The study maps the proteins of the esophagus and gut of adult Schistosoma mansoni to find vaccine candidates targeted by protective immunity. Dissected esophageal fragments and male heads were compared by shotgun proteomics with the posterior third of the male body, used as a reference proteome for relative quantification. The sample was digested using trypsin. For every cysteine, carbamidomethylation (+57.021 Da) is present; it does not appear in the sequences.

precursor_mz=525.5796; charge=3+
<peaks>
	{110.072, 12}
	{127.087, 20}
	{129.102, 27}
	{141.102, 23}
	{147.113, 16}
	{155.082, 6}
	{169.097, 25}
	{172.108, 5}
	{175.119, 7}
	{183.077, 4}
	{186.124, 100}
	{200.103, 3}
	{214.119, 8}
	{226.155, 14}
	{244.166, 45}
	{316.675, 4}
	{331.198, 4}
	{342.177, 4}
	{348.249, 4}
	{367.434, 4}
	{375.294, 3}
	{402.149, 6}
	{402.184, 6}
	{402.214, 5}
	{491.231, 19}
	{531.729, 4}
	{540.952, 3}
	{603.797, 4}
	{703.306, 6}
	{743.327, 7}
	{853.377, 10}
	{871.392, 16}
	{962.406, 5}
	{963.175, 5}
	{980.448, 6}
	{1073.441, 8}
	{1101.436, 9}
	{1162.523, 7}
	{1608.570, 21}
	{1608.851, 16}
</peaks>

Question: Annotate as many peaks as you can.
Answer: {"y1 +K": 147.113, "y2 +P": 244.166, "y3 +S": 331.198, "y4 +C": 491.231, "y6 +PD": 703.306, "y10": 1162.523, "b2 +NV": 214.119, "b3 +Q": 342.177, "y1-H2O": 129.102, "y2-H2O": 226.155, "a2": 186.124, "QA-CO internal": 172.108, "QA internal": 200.103}

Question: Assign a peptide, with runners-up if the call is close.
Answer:
1. NVQASTDRPDCSPK - 0.99

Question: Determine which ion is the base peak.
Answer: m/z 186.124 = a2; the first 2 residues (NV), charge 1+, minus CO.

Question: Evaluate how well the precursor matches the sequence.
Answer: By calculation the m/z is 525.5791, which means an error of +1.0 ppm.